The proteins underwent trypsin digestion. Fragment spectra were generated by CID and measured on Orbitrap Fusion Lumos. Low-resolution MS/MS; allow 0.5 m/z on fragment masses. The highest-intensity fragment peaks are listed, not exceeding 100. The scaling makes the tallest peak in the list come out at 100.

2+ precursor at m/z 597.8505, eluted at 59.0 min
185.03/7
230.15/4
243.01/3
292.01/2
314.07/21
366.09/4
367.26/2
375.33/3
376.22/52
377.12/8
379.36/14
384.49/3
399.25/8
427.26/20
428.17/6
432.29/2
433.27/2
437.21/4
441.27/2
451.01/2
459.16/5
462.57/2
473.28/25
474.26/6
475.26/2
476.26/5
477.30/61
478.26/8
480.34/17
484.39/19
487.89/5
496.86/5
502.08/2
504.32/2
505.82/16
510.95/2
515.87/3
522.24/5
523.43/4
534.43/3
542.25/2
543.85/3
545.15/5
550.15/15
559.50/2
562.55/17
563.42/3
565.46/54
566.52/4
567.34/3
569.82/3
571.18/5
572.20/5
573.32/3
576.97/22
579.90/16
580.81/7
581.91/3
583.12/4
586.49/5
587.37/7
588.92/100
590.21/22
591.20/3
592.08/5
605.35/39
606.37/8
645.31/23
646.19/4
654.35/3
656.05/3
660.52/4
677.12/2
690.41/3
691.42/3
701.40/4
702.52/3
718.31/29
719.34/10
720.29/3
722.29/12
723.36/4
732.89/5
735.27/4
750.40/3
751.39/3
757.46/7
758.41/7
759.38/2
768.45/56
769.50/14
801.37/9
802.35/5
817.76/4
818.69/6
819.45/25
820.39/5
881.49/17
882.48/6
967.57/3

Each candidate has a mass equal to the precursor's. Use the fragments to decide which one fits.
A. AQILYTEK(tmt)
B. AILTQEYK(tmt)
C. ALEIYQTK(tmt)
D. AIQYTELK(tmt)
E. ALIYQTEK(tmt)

Best fit: C
Matched b and y ions stand at 9 for A, 7 for B, 15 for C, 10 for D and 9 for E.

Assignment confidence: 99%
Peaks accounted for: b(2) = 185.03, b(3) = 314.07, y(1) = 376.22, y(1) isotope = 377.12, b(4) = 427.26, b(4) isotope = 428.17, y(2) = 477.30, y(2) isotope = 478.26, y(6)++ = 505.82, y(7)++ = 562.55, y(3)-H2O = 587.37, prec-H2O++ = 588.92, b(5) = 590.21, b(5) isotope = 591.20, y(3) = 605.35, y(3) isotope = 606.37, b(6)-NH3 = 701.40, b(6) = 718.31, b(6) isotope = 719.34, y(4)-H2O = 750.40, y(4)-NH3 = 751.39, y(4) = 768.45, y(4) isotope = 769.50, b(7)-H2O = 801.37, b(7) = 819.45, b(7) isotope = 820.39, y(5) = 881.49, y(5) isotope = 882.48